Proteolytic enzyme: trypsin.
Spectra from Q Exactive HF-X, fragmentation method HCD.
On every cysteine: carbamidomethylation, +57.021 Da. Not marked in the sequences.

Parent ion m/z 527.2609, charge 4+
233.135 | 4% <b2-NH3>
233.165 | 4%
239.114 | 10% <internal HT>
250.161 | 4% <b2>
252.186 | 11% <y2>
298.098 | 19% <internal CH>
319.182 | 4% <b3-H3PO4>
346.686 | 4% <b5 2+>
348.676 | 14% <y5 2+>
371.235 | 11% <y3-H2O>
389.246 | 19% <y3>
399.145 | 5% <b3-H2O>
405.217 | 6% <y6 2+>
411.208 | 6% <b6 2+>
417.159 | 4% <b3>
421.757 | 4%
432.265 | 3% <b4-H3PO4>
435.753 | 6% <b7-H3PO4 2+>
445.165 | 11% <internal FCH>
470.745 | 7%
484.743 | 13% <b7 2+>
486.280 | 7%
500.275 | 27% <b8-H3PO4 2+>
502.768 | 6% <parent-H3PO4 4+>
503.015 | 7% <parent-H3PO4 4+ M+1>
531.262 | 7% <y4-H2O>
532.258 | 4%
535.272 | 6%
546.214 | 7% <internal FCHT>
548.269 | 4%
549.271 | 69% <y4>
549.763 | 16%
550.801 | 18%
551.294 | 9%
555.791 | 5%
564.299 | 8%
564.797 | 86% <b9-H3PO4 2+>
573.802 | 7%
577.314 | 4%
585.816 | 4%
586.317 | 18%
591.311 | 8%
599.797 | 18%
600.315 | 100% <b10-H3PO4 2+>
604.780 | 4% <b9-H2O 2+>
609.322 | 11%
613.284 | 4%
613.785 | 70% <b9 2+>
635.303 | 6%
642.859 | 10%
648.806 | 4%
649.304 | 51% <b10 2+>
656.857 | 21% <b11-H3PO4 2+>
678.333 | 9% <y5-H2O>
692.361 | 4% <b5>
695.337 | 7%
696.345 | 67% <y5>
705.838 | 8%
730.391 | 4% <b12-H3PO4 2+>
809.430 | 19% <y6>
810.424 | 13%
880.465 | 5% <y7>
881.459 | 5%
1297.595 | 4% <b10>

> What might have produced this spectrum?
1. SR[Label:13C(6)]S[Phospho]LR[Label:13C(6)]EFEEALFCHTK[Label:2H(4)] (near certain)

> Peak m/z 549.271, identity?
Peak m/z 549.271 -> y4: the last 4 residues (CHTK), charge 1+.

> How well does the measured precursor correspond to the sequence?
Calc. m/z 527.2599, error +1.9 ppm.

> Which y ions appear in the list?
y2, y3, y4, y5, y6 and y7.